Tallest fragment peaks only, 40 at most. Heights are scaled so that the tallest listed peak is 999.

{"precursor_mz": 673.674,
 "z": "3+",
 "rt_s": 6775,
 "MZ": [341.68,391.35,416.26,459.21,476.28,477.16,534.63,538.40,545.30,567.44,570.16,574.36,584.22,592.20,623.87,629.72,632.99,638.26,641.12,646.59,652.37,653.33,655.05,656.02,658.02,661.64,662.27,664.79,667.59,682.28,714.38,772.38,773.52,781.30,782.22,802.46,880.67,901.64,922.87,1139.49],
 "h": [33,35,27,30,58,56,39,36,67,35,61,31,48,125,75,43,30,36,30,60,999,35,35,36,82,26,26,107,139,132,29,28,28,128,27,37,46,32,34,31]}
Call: (tmt)-SQM(ox)PYTDAVVHEIQR
Reliability: 99%
Also possible: none close
Formula: C84[13C]4H140N23[15N]O28S
Monoisotopic mass: 2018.0094 Da
Explained intensity: 34%
Bonds covered: 9 of 14
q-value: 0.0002
Protein: Cytochrome P450 2C11 (Cyp2c11, P08683)
Protein's organism: Rattus norvegicus
Ion assignments:
y3+: 416.26
y4+: 545.30
y5+: 682.28
y5++: 341.68
y6+: 781.30
y6++: 391.35
y8++: 476.28
y10++: 584.22
y12++: 714.38
b3+: 592.20
b8+: 1139.49
b8++: 570.16
b12++: 802.46
b14++: 922.87
precursor-H2O+++: 667.59
y6+ isotope: 782.22

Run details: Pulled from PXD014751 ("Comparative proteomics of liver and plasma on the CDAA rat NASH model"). Sample organism: Rattus norvegicus. Experimental condition: strain: Han Wistar (RjHan:WI); time: 12 weeks on diet; diet: CDAA and CSAA animals mixed in one TMT plex. Protease: trypsin. MS instrument: Orbitrap Fusion Lumos | fragmentation: CID. Expect fragment mass errors of up to 0.5 m/z.